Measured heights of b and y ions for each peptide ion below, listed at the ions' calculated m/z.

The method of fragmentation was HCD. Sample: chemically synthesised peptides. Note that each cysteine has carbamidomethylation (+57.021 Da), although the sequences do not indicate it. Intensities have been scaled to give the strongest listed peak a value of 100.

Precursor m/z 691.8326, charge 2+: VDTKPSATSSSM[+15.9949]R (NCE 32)
175.119;2 [y1] 215.103;9 [b2]
316.150;8 [b3] 409.186;1 [y3]
444.245;2 [b4] 470.214;15 [y9^2+]
496.218;1 [y4] 534.261;11 [y10^2+]
541.298;2 [b5] 583.250;2 [y5]
584.785;19 [y11^2+] 628.330;1 [b6]
642.298;5 [y12^2+] 684.298;5 [y6]
699.367;1 [b7] 755.335;3 [y7]
800.415;1 [b8] 842.367;7 [y8]
939.420;100 [y9] 1067.515;1 [y10]
1168.563;1 [y11]

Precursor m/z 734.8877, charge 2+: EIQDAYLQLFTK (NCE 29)
147.113;17 [y1] 243.134;24 [b2]
248.160;35 [y2] 371.193;10 [b3]
395.229;45 [y3] 456.763;3 [y7^2+]
486.219;8 [b4] 492.282;1 [y8^2+]
508.313;49 [y4] 557.257;13 [b5]
613.824;15 [y10^2+] 636.372;55 [y5]
670.366;1 [y11^2+] 720.320;7 [b6]
749.456;96 [y6] 833.404;4 [b7]
912.519;100 [y7] 961.463;3 [b8]
983.556;53 [y8] 1074.547;2 [b9]
1098.583;92 [y9] 1226.642;47 [y10]

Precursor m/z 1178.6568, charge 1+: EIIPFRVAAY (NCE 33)
243.134;29 [b2] 356.218;12 [b3]
579.325;17 [y5] 756.440;75 [b6]
823.446;53 [y7] 855.509;18 [b7]
926.546;20 [b8] 936.530;16 [y8]
997.583;72 [b9] 1049.614;100 [y9]

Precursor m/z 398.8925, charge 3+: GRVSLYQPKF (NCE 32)
166.086;7 [y1] 196.121;6 [y3^2+]
214.130;13 [b2] 257.161;1 [b5^2+]
294.181;40 [y2] 313.198;5 [b3]
391.234;54 [y3] 400.230;53 [b4]
513.314;100 [b5] 519.293;6 [y4]
676.378;33 [b6] 682.356;3 [y5]
804.436;2 [b7]

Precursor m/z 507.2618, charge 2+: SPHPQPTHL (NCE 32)
132.102;3 [y1] 185.092;10 [b2]
269.161;43 [y2] 274.135;7 [b5^2+]
322.151;49 [b3] 346.690;31 [y6^2+]
370.208;7 [y3] 415.219;100 [y7^2+]
419.204;5 [b4] 441.714;9 [b8^2+]
463.746;5 [y8^2+] 467.261;82 [y4]
547.262;9 [b5] 595.320;4 [y5]
644.315;1 [b6] 692.373;93 [y6]
745.363;20 [b7] 829.432;10 [y7]
882.422;3 [b8]

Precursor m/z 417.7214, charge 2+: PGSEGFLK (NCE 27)
147.113;33 [y1] 155.081;17 [b2]
242.114;6 [b3] 260.197;14 [y2]
371.156;8 [b4] 407.265;2 [y3]
428.178;4 [b5] 464.287;11 [y4]
575.246;15 [b6] 593.329;6 [y5]
680.361;29 [y6] 688.330;5 [b7]
737.383;100 [y7]

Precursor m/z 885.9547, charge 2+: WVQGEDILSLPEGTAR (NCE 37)
175.119;21 [y1] 246.156;6 [y2]
286.155;22 [b2] 347.204;1 [y3]
404.225;41 [y4] 414.214;9 [b3]
471.235;2 [b4] 533.268;4 [y5]
600.278;2 [b5] 630.321;100 [y6]
715.305;3 [b6] 743.405;29 [y7]
828.389;2 [b7] 830.437;79 [y8]
943.521;75 [y9] 1056.605;40 [y10]
1171.632;32 [y11] 1300.674;10 [y12]
1357.696;46 [y13] 1424.706;1 [b13]
1485.754;13 [y14] 1584.823;4 [y15]